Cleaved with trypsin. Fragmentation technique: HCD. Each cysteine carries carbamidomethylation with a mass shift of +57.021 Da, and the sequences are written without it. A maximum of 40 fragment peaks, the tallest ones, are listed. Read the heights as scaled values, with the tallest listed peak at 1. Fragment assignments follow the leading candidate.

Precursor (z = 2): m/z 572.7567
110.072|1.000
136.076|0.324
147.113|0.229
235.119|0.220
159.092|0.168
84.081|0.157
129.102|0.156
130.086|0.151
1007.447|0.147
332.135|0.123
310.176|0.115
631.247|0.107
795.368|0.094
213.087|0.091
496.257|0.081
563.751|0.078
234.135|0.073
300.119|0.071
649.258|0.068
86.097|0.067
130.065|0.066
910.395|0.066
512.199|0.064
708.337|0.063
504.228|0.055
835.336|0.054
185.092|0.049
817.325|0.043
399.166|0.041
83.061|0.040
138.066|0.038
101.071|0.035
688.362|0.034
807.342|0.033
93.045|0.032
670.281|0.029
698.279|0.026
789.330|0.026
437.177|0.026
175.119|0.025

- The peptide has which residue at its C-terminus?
  Lysine (K).

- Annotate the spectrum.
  [(84.08, "imm K-NH3"), (110.07, "imm H"), (129.10, "y1-H2O"), (130.09, "y1-NH3"), (136.08, "imm Y"), (147.11, "y1"), (159.09, "imm W"), (185.09, "internal SP"), (213.09, "internal PD"), (235.12, "b2"), (300.12, "internal PDS"), (310.18, "y2"), (332.14, "b3-H2O"), (399.17, "internal PDW"), (437.18, "b4"), (496.26, "y3"), (504.23, "y8++"), (512.20, "internal PDSPD"), (563.75, "p-H2O++"), (631.25, "b6-H2O"), (649.26, "b6"), (698.28, "internal PDSPDW"), (708.34, "y5"), (795.37, "y6"), (807.34, "a7"), (817.33, "b7-H2O"), (835.34, "b7"), (910.40, "y7"), (1007.45, "y8")]

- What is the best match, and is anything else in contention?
  #1 HPDSPDWYK 99%